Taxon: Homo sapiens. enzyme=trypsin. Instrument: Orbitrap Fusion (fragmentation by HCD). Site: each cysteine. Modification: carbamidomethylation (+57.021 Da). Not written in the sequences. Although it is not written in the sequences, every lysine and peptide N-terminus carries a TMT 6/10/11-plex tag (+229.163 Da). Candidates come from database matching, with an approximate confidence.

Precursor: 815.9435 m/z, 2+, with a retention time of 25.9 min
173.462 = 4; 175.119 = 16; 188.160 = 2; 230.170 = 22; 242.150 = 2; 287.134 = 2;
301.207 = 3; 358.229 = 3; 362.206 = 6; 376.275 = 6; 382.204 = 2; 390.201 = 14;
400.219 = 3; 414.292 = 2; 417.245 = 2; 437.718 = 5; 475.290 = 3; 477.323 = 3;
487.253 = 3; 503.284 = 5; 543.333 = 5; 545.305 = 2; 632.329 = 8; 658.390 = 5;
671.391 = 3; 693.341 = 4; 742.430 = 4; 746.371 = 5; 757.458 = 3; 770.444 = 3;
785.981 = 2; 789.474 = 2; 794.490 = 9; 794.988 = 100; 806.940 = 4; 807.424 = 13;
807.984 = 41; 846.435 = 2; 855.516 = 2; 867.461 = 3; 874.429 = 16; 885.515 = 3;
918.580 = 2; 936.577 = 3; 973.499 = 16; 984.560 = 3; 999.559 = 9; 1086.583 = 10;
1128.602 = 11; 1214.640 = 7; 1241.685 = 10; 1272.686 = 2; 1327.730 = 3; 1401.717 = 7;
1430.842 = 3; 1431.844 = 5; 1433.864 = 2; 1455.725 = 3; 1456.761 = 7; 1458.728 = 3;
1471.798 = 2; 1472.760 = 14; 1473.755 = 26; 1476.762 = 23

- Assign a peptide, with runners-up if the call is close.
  {"CIENQVLQLER": "99%"}

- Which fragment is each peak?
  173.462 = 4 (?); 175.119 = 16 (y1); 188.160 = 2 (?); 230.170 = 22 (whole tag); 242.150 = 2 (?); 287.134 = 2 (y2-NH3);
301.207 = 3 (?); 358.229 = 3 (?); 362.206 = 6 (a1); 376.275 = 6 (?); 382.204 = 2 (?); 390.201 = 14 (b1);
400.219 = 3 (y3-NH3); 414.292 = 2 (?); 417.245 = 2 (y3); 437.718 = 5 (?); 475.290 = 3 (a2); 477.323 = 3 (?);
487.253 = 3 (?); 503.284 = 5 (b2); 543.333 = 5 (?); 545.305 = 2 (y4); 632.329 = 8 (b3); 658.390 = 5 (y5);
671.391 = 3 (?); 693.341 = 4 (?); 742.430 = 4 (?); 746.371 = 5 (b4); 757.458 = 3 (y6); 770.444 = 3 (?);
785.981 = 2 (?); 789.474 = 2 (?); 794.490 = 9 (?); 794.988 = 100 (?); 806.940 = 4 (prec-H2O²⁺); 807.424 = 13 (prec-NH3²⁺);
807.984 = 41 (?); 846.435 = 2 (a5); 855.516 = 2 (?); 867.461 = 3 (?); 874.429 = 16 (b5); 885.515 = 3 (y7);
918.580 = 2 (?); 936.577 = 3 (?); 973.499 = 16 (b6); 984.560 = 3 (?); 999.559 = 9 (y8); 1086.583 = 10 (b7);
1128.602 = 11 (y9); 1214.640 = 7 (b8); 1241.685 = 10 (y10); 1272.686 = 2 (?); 1327.730 = 3 (b9); 1401.717 = 7 (?);
1430.842 = 3 (?); 1431.844 = 5 (?); 1433.864 = 2 (?); 1455.725 = 3 (?); 1456.761 = 7 (b10); 1458.728 = 3 (?);
1471.798 = 2 (?); 1472.760 = 14 (?); 1473.755 = 26 (?); 1476.762 = 23 (?)

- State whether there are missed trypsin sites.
  Missed sites: 0.